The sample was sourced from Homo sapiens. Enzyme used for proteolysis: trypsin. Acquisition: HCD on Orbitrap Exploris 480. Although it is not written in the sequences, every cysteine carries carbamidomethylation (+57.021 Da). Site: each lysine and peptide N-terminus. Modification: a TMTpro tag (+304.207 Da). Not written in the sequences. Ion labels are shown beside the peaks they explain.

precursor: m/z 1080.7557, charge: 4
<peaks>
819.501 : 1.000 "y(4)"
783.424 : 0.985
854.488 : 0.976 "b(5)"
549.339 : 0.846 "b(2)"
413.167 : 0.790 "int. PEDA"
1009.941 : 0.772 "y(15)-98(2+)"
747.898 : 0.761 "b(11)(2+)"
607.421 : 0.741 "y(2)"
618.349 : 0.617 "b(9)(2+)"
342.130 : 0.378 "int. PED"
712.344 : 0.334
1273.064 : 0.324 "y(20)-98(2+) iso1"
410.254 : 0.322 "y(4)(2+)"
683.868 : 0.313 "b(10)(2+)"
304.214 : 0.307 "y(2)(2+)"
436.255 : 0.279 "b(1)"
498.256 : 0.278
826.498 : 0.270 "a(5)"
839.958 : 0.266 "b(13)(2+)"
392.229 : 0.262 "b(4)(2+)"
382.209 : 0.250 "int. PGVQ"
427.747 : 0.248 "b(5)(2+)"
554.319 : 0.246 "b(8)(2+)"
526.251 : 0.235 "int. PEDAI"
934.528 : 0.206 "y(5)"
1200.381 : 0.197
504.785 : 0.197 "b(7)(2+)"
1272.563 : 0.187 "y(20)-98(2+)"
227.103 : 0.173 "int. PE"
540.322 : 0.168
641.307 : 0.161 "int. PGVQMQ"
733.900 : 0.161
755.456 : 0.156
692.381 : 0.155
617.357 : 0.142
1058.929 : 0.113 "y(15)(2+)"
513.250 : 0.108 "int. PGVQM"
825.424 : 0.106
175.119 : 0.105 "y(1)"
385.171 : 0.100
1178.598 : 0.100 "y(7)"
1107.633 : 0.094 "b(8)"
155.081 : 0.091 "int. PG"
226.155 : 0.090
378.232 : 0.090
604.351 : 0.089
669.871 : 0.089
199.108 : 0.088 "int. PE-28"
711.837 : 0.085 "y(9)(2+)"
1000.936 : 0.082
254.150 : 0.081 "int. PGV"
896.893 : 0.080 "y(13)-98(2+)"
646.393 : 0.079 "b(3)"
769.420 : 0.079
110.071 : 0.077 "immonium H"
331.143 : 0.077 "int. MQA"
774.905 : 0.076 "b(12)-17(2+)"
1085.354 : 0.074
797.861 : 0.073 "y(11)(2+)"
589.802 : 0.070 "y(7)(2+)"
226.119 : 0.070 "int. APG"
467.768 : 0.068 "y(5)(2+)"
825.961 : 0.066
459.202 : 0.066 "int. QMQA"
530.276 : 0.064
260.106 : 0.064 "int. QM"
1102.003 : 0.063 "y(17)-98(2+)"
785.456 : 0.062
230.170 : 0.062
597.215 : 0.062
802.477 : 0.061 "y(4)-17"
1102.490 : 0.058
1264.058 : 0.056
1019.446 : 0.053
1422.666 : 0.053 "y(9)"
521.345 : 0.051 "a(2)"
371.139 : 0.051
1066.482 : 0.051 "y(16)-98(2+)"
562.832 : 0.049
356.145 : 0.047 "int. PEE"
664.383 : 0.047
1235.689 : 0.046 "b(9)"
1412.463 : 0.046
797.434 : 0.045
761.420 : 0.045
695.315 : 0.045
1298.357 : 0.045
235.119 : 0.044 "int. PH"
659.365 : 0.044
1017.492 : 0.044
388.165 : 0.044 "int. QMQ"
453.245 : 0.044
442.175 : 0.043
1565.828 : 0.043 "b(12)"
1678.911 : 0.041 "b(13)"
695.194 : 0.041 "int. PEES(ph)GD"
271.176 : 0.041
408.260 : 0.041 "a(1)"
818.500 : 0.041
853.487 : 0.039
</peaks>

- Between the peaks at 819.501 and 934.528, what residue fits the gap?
  Measured gap 115.027 versus residue mass 115.027: a match to aspartate (D).

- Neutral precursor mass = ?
  With 1.00728 as the proton mass, (m/z − 1.00728) × 4 = 4318.994 Da.

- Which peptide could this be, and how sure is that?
  MLPHAPGVQMQAIPEDAIPEES(ph)GDEDEDDPDKR [high]

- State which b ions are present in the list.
  b1, b2, b3, b4, b5, b7, b8, b9, b10, b11, b12 and b13.

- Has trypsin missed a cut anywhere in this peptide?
  1 (after K32).

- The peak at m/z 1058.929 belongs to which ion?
  m/z 1058.929 represents y(15)(2+), namely the last 15 residues (PEESGDEDEDDPDKR), charge 2+.